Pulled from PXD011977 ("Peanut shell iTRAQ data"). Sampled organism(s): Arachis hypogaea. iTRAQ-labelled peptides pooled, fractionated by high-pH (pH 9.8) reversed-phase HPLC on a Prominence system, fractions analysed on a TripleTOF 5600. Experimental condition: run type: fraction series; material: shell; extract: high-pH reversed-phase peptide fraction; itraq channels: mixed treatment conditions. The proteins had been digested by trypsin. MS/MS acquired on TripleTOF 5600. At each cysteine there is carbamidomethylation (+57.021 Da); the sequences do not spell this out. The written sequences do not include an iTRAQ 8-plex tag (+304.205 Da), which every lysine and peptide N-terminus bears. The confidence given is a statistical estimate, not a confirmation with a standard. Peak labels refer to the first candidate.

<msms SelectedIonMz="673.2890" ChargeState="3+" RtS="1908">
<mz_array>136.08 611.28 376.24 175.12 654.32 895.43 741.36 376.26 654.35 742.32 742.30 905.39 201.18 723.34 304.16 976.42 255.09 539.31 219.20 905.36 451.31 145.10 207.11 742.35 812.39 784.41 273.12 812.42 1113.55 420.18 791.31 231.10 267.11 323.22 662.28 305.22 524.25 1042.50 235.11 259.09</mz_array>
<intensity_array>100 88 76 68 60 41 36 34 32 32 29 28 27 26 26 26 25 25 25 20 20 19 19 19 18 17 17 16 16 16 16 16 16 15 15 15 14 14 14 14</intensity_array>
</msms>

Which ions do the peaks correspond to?
175.12: y1
524.25: y4
611.28: y5
742.32: y6
905.39: y7
976.42: y8
376.24: b1
539.31: b2
654.35: b3
741.36: b4
812.42: b5
1042.50: b7
1113.55: b8
273.12: y2-17
420.18: y3-17
723.34: b4-18
895.43: b6-18
784.41: a5
207.11: internal AY-28
231.10: internal TE
235.11: internal AY
136.08: immonium Y
305.22: intact tag

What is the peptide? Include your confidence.
AYDSATEAYMSSFDR
Est. probability: 99%

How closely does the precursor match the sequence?
Calculated m/z 673.3087 implies an error of -29.2 ppm.

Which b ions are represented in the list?
b1, b2, b3, b4, b5, b7 and b8.

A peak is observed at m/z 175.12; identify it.
The identity of the m/z 175.12 peak is y1: the last residue (R), charge 1+.

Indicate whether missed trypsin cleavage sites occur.
None were missed.